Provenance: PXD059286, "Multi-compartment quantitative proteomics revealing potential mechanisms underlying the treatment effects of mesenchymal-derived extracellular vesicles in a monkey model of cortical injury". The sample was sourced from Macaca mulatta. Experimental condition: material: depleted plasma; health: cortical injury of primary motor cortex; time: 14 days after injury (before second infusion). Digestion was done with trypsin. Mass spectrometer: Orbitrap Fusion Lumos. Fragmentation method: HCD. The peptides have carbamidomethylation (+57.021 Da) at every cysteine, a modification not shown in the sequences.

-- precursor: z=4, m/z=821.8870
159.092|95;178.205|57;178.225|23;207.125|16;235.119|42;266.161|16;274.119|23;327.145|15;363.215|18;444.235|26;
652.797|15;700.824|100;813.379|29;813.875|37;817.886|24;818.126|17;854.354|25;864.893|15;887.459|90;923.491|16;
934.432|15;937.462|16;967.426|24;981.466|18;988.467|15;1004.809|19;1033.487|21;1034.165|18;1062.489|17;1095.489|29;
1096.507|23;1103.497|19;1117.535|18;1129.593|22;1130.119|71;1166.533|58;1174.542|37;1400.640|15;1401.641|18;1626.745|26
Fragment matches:
imm(W): 159.092
internal PH-CO: 207.125
internal PH: 235.119
internal HK: 266.161
b2: 274.119
b3-H2O: 327.145
internal PHK: 363.215
y11++: 700.824
y13++: 813.875
y6: 854.354
b16-NH3++: 934.432
b8: 937.462
y7: 967.426
y16++: 988.467
y26+++: 1033.487
y8: 1095.489
y9: 1166.533
y19++: 1174.542
y11: 1400.640
y11 M+1: 1401.641
y13: 1626.745
Candidate: WSAETPHKPQFTFTPEPHAQLEENFCR
Confidence: 0.90
Modified residues: only the fixed ones
Formula: C148H210N40O44S
Precursor mass error: +1.3 ppm
Share of listed intensity explained: 55%
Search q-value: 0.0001
Measured neutral mass: 3283.519 Da